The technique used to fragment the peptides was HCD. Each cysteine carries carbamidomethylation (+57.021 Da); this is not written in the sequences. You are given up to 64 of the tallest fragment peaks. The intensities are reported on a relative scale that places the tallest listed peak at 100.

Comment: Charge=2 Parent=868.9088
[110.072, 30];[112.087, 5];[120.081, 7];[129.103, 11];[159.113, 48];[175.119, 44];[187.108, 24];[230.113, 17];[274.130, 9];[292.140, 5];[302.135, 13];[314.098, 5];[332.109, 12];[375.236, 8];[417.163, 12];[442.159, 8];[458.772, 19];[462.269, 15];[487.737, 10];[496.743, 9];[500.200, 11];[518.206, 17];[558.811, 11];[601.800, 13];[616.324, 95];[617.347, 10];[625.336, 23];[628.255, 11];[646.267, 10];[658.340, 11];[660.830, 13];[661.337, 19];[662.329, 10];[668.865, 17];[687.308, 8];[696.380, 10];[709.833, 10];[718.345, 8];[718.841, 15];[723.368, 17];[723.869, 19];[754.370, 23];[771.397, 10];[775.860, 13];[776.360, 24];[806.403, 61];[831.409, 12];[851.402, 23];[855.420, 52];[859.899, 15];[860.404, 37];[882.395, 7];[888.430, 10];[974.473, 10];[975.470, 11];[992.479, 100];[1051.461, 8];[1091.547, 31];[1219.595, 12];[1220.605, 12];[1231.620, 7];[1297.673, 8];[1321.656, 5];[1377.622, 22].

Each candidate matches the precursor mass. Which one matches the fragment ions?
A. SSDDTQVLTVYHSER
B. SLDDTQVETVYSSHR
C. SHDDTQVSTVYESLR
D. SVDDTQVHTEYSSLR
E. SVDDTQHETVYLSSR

Candidate D, SVDDTQVHTEYSSLR. The b and y ion matches total 3 for A, 1 for B, 2 for C, 19 for D and 13 for E.

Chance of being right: 0.99
Fragment ions: 992.479 is y8, 855.420 is y7, 159.113 is a2, 175.119 is y1, 860.404 is p-NH3^2, 1091.547 is y9, 110.072 is imm H, 187.108 is b2, 776.360 is y13^2 iso1, 625.336 is y5, 754.370 is y6, 661.337 is y11^2 iso1, 518.206 is b5, 230.113 is int TQ, 859.899 is p-H2O^2, 462.269 is y4, 660.830 is y11^2, 601.800 is y10-NH3^2, 775.860 is y13^2, 302.135 is b3, 417.163 is b4, 332.109 is int DDT, 1220.605 is y10 iso1, 1219.595 is y10, 500.200 is b5-H2O, 628.255 is b6-H2O, 975.470 is y8-H2O iso1, 974.473 is y8-H2O, 709.833 is y12-NH3^2, 646.267 is b6, 487.737 is y8-H2O^2, 496.743 is y8^2, 718.345 is y12^2, 375.236 is y3, 882.395 is b8, 314.098 is int DDT-H2O, 112.087 is imm R-NH3